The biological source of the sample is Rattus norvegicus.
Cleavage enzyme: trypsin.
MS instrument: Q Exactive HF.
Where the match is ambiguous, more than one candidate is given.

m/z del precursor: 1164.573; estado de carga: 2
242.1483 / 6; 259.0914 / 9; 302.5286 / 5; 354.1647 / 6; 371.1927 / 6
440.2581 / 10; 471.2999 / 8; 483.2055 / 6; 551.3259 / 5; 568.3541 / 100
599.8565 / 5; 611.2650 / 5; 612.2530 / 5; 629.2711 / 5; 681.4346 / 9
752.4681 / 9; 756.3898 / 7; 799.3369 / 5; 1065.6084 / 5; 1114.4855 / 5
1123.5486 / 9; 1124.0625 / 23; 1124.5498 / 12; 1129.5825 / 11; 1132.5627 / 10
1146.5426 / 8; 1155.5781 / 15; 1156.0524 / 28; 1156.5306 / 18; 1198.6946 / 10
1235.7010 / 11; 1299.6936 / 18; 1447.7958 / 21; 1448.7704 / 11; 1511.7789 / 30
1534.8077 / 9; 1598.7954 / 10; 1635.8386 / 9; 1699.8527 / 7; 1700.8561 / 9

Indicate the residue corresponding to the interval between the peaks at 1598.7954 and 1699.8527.
The two peaks differ by 101.0573; this matches threonine (T), residue mass 101.0477.

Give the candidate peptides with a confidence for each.
QLEEETSPDGIM[+15.9949]TEALPPARK
Chance of being right: 99%

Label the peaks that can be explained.
- y5, 568.35
- y14, 1511.78
- p-NH3 2+, 1156.05
- y12, 1299.69
- y10, 1129.58
- y12-CH4SO, 1235.70
- y15, 1598.80
- p-CH4SO 2+, 1132.56
- internal EE, 259.09
- y15-CH4SO, 1534.81
- y6, 681.43
- y16 M+1, 1700.86
- y7, 752.47
- y4, 471.30
- y16, 1699.85
- y14 2+, 756.39
- b2, 242.15
- b3-NH3, 354.16
- b3, 371.19
- b4-NH3, 483.21
- b7-H2O, 799.34
- b5, 629.27
- b5-NH3, 612.25
- y5-NH3, 551.33
- b5-H2O, 611.27

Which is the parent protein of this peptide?
NADH dehydrogenase [ubiquinone] 1 beta subcomplex subunit 9 (Ndufb9, B5DER0), residues 139 to 159.

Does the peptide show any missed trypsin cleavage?
1 missed: after R20.

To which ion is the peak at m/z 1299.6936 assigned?
It is y12 at m/z 1299.6936: the last 12 residues (GIMTEALPPARK), charge 1+.